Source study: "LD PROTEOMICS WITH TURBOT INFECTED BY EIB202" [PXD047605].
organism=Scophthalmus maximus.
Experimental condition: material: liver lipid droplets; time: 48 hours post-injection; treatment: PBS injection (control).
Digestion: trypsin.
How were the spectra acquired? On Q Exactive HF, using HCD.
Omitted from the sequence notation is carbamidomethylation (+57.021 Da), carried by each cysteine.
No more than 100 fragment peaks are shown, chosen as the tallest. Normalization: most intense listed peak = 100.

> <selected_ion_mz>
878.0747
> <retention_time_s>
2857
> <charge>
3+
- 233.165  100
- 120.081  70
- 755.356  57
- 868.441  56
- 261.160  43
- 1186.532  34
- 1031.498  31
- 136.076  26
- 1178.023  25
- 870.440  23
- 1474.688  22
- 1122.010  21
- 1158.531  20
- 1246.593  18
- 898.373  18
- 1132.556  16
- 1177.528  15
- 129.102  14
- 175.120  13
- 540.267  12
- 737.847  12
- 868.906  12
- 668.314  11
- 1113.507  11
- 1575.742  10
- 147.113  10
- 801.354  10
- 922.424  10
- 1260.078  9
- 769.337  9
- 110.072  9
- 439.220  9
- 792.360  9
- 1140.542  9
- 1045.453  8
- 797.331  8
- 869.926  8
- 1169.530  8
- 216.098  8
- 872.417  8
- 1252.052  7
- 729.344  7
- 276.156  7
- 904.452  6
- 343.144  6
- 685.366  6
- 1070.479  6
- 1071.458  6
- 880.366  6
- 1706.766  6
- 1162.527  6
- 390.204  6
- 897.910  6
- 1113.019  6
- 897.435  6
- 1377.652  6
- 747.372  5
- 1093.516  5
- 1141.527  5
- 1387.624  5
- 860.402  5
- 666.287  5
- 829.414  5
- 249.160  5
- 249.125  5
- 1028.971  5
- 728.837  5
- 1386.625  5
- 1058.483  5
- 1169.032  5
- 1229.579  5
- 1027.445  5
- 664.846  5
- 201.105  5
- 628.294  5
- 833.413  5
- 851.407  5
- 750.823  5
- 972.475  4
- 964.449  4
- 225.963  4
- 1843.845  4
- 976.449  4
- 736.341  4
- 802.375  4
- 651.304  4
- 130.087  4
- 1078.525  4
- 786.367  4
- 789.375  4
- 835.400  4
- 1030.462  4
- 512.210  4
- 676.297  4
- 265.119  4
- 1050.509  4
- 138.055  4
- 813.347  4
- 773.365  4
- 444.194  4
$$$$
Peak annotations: y1 = 147.11 | y2 = 276.16 | y3 = 439.22 | y4 = 540.27 | y5 = 668.31 | y6 = 755.36 | y7 = 868.44 | y8 = 1031.50 | y9 = 1132.56 | y10 = 1246.59 | y11 = 1377.65 | y12 = 1474.69 | y12^2 = 737.85 | y13 = 1575.74 | y14 = 1706.77 | y15 = 1843.85 | y15^2 = 922.42 | y17^2 = 1028.97 | y18^2 = 1093.52 | y19^2 = 1122.01 | y20^2 = 1186.53 | y21^2 = 1260.08 | b2 = 261.16 | b3 = 390.20 | b7 = 789.38 | b10 = 1158.53 | b11^2 = 628.29 | b12 = 1386.63 | b13^2 = 750.82 | b14^2 = 801.35 | y1-18 = 129.10 | y1-17 = 130.09 | y5-17 = 651.30 | y7-17 = 851.41 | y10-17 = 1229.58 | y12-18^2 = 728.84 | y12-17^2 = 729.34 | y19-18^2 = 1113.02 | y19-17^2 = 1113.51 | y20-18^2 = 1177.53 | y20-17^2 = 1178.02 | b14-18^2 = 792.36 | a2 = 233.17 | int(NT) = 216.10 | int(TY) = 265.12 | int(PMN) = 343.14 | int(TPMN) = 444.19 | Imm-H = 110.07 | Imm-F = 120.08 | Imm-Y = 136.08 | b12+i = 1387.62
Matches:
- LFEGENVHMTPMNTYISQTYEK 99%
Molecular formula: C116H174N28O38S2; Theoretical neutral mass: 2631.1985 Da; Matched intensity: 72%; Cleavages seen: 20 of 21; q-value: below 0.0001